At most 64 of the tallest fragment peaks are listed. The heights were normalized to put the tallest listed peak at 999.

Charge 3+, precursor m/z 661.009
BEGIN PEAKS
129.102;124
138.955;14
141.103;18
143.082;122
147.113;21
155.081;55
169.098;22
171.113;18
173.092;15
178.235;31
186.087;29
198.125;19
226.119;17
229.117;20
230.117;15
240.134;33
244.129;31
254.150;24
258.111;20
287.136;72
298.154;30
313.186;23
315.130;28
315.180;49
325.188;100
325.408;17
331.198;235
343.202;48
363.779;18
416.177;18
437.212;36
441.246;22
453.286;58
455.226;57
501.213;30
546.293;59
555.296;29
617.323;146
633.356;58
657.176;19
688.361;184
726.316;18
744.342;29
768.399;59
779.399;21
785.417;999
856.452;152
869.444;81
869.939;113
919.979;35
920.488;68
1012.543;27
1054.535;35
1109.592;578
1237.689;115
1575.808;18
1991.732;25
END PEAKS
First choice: AATGQEWKPGVAPAASQPSK 0.99
Modified residues: none; Cleavages seen: 12 of 19; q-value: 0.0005; Protein: Bifunctional glutamate/proline--tRNA ligase (LOC113498448, A0A7E5W0U1); Location: 925-944; Measured neutral mass: 1980.005 Da
Peak annotations: 147.113 y1+; 331.198 y3+; 546.293 y5+; 617.323 y6+; 688.361 y7+; 785.417 y8+; 856.452 y9+; 1012.543 y11+; 1109.592 y12+; 555.296 y12++; 1237.689 y13+; 869.444 y17++; 919.979 y18++; 143.082 b2+; 244.129 b3+; 129.102 y1-H2O+; 313.186 y3-H2O+; 441.246 y4-H2O+; 768.399 y8-NH3+; 226.119 b3-H2O+; 726.316 b7-H2O+; 141.103 int AP-CO; 155.081 int PG; 169.098 int AP; 171.113 int VA; 173.092 int AT; 186.087 int GQ; 240.134 int APA; 254.150 int PGV; 258.111 int QE; 287.136 int TGQ; 315.130 int GQE; 315.180 int WK; 325.188 int PGVA; 416.177 int TGQE; 455.226 int PAASQ; 501.213 int GQEW; 869.939 y17++ isotope; 920.488 y18++ isotope

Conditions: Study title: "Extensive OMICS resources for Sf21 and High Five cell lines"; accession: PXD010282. Species listed for the study: Spodoptera frugiperda and Trichoplusia ni. Enzyme: trypsin. Fragment m/z values are singly charged equivalents where a charge could be assigned, and as recorded otherwise.